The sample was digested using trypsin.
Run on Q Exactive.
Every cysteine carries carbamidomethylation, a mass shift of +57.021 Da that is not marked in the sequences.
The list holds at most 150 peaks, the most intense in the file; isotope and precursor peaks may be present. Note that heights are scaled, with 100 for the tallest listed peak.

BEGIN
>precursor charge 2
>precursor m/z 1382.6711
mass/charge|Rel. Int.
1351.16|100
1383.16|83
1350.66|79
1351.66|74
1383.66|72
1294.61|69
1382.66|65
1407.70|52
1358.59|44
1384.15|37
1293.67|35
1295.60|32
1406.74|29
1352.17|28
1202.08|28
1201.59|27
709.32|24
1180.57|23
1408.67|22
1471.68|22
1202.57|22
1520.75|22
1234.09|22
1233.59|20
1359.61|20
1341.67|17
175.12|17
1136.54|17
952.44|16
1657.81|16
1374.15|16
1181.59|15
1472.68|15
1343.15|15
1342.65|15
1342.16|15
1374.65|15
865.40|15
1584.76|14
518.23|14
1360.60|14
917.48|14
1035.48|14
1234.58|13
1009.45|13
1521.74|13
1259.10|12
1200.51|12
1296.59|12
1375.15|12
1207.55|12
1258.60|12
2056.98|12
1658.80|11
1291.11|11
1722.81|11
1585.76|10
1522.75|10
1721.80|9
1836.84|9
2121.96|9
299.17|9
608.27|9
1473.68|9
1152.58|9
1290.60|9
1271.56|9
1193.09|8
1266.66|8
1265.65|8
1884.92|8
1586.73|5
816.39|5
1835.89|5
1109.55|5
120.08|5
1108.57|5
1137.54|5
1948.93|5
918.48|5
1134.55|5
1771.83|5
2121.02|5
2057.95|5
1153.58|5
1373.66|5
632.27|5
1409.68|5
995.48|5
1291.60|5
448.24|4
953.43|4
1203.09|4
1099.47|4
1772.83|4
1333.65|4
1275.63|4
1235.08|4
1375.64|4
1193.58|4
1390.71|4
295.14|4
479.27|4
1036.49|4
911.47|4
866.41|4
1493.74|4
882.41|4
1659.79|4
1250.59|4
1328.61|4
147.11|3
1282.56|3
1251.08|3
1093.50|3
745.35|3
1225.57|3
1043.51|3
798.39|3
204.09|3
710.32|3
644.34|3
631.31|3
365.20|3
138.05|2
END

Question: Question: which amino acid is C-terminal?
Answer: R, that is, arginine.

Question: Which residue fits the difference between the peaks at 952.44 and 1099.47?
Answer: The spacing of 147.03 matches methionine (M) with oxidation, whose residue mass is 147.04.

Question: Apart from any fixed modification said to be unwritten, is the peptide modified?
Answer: Yes, the following: oxidation on M17.

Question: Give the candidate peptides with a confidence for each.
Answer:
#1 LANPTFGDLNHLISATM[+15.9949]SGVTCCLR (secure)

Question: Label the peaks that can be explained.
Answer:
175.12  y1
448.24  y3
608.27  y4
709.32  y5
865.40  y7
952.44  y8
1099.47  y9
1200.51  y10
1271.56  y11
1358.59  y12
1471.68  y13
1584.76  y14
1721.80  y15
1835.89  y16
1948.93  y17
2121.02  y19
1134.55  y20^2
1233.59  y22^2
1290.60  y23^2
299.17  b3
644.34  b6
816.39  b8
1043.51  b10
1180.57  b11
1293.67  b12
1406.74  b13
1295.60  b24^2
1035.48  y9-CH4SO
1520.75  y14-CH4SO
1657.81  y15-CH4SO
1258.60  y23-CH4SO^2
479.27  b5-H2O
798.39  b8-H2O
911.47  b9-H2O
1275.63  b12-H2O
1152.58  a11
1350.66  p-CH4SO^2
1373.66  p-H2O^2
1374.15  p-NH3^2
1382.66  p^2
518.23  internal-PTFGD
631.31  internal-PTFGDL
120.08  immonium F
710.32  y5 13C
866.41  y7 13C
1153.58  a11 13C
1234.09  y22^2 13C
1234.58  y22^2 13C2
1235.08  y22^2 13C3
1259.10  y23-CH4SO^2 13C
1291.11  y23^2 13C
1291.60  y23^2 13C2
1351.16  p-CH4SO^2 13C
1351.66  p-CH4SO^2 13C2
1352.17  p-CH4SO^2 13C3
1374.65  p-NH3^2 13C
1375.15  p-NH3^2 13C2
1375.64  p-NH3^2 13C3
1383.16  p^2 13C
1383.66  p^2 13C2
1472.68  y13 13C
1473.68  y13 13C2
1585.76  y14 13C
1722.81  y15 13C

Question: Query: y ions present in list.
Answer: y1, y3, y4, y5, y7, y8, y9, y10, y11, y12, y13, y14, y15, y16, y17, y19, y20, y22 and y23.